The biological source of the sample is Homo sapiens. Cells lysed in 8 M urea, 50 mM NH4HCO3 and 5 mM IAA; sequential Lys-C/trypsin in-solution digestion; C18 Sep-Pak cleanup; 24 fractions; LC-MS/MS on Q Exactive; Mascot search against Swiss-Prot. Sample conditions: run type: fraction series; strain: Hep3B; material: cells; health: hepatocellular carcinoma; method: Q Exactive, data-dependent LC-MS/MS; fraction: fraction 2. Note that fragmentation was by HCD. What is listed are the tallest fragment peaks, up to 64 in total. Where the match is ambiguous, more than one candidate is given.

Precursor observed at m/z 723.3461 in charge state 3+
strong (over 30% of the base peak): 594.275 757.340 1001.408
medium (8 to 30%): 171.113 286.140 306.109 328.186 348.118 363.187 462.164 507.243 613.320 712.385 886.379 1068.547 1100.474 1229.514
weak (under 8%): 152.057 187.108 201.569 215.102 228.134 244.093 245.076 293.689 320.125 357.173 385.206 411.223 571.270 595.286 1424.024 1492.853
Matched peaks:
171.113: b2
187.108: DV-28 internal
215.102: DV internal
228.134: LN internal
244.093: NE internal
245.076: DE internal
286.140: b3
328.186: DVL internal
363.187: y3
385.206: b4
507.243: y5
594.275: y6
613.320: b6
712.385: b7
757.340: y7
886.379: y8
1001.408: y9
1068.547: b10
1100.474: y10
1229.514: y11
First choice: VADVLDVLNEVDEYSGSSEK
Certainty: secure
Modified residues: none
Chemical formula: C92H146N22O38
Theoretical neutral mass: 2167.0168 Da
Intensity explained: 78%
Cleavages seen: 13 of 19
Protein match: Breast cancer type 1 susceptibility protein (BRCA1, P38398)
Organism: Homo sapiens
Order not shown by the fragments: V1-A2, L5-D6, L8-N9, G16-S17, S18-K20